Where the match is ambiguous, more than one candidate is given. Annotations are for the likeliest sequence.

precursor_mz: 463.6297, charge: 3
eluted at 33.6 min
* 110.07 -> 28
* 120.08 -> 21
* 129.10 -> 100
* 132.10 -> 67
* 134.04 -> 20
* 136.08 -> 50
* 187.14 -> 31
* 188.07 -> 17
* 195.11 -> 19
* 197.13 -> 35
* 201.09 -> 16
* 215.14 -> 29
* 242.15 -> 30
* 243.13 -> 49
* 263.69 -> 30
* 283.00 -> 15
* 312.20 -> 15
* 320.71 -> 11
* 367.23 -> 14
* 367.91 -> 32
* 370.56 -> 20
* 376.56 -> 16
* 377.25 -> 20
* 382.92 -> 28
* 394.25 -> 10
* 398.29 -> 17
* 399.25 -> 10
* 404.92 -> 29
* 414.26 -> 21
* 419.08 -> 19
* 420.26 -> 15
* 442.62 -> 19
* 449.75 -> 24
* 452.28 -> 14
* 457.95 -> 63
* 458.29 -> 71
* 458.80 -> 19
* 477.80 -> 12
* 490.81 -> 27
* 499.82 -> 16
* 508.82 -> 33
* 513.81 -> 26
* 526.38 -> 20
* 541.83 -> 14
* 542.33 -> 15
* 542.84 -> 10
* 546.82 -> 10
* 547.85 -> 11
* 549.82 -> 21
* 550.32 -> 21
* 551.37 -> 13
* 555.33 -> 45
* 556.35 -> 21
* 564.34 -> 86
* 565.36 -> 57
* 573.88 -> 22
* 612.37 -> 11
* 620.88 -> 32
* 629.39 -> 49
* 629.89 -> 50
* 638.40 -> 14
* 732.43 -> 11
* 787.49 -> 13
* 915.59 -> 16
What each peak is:
* 132.10 = y_1 +L
* 398.29 = b_3 +RKL
* 526.38 = b_4 +K
* 263.69 = b_4^2
* 320.71 = b_5^2 +N
* 787.49 = b_6 +F
* 394.25 = b_6^2
* 915.59 = b_7 +K
* 458.29 = b_7^2
* 508.82 = b_8^2 +T
* 565.36 = b_9^2 +L
* 629.39 = b_10^2 +Q
* 242.15 = y_2-H2O
* 243.13 = y_2-NH3
* 732.43 = y_6-NH3
* 312.20 = b_5-NH3^2
* 499.82 = b_8-H2O^2
* 556.35 = b_9-H2O^2
* 620.88 = b_10-NH3^2
* 457.95 = p-NH3^3
* 120.08 = imm F
* 629.89 = b_10^2 13C
Interpretation: RKLKNFKTLQL, probability 99%
PTMs: none | Intensity explained: 41% | Protein: Pre-mRNA-processing factor 19 (PRPF19, Q9UMS4) | Protein positions: 422-432 | Protein's organism: Homo sapiens | Neutral mass: 1387.867 Da

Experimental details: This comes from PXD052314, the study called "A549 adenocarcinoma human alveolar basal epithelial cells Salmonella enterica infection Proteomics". Organisms in this study: Escherichia coli and Homo sapiens. The sample: strain: A549; material: cells. Was there a digestion step? No, the peptides were measured without protease treatment. The peptide ions were fragmented by HCD; the mass spectrometer was Orbitrap Exploris 480.